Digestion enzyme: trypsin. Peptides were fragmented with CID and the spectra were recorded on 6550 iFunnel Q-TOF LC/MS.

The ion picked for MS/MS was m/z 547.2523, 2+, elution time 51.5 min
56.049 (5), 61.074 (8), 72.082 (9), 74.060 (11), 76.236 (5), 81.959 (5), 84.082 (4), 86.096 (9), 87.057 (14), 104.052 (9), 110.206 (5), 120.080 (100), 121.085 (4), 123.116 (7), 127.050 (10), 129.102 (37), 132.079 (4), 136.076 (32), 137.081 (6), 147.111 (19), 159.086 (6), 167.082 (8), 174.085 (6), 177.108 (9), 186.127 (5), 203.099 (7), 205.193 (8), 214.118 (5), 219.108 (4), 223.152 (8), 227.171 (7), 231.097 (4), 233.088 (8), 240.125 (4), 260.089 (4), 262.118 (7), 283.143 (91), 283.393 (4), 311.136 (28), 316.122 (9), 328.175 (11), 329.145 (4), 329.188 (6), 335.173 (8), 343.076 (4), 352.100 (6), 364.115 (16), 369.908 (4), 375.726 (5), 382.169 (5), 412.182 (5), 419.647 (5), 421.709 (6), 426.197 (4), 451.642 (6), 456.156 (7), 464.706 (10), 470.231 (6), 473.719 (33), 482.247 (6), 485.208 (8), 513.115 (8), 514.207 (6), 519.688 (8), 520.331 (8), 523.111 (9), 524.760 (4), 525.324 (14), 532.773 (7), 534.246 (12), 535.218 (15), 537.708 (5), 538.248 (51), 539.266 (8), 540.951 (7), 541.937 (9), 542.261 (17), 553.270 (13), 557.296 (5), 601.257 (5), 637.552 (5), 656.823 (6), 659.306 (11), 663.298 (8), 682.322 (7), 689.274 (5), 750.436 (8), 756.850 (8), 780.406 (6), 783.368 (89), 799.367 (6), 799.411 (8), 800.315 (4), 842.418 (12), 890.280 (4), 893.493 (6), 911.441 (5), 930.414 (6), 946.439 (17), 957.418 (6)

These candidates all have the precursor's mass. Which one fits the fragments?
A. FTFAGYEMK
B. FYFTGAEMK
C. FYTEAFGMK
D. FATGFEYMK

Option C, FYTEAFGMK.

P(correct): 99%
Ions assigned: imm(T) = 74.060; imm(K-NH3) = 84.082; imm(M) = 104.052; imm(F) = 120.080; imm(F) M+1 = 121.085; y1-H2O = 129.102; imm(Y) = 136.076; y1 = 147.111; internal TE = 231.097; a2 = 283.143; b2 = 311.136; y3 = 335.173; b3 = 412.182; y8-H2O 2+ = 464.706; y8 2+ = 473.719; y4 = 482.247; p-H2O 2+ = 538.248; y5 = 553.270; y6 = 682.322; y7 = 783.368; y8 = 946.439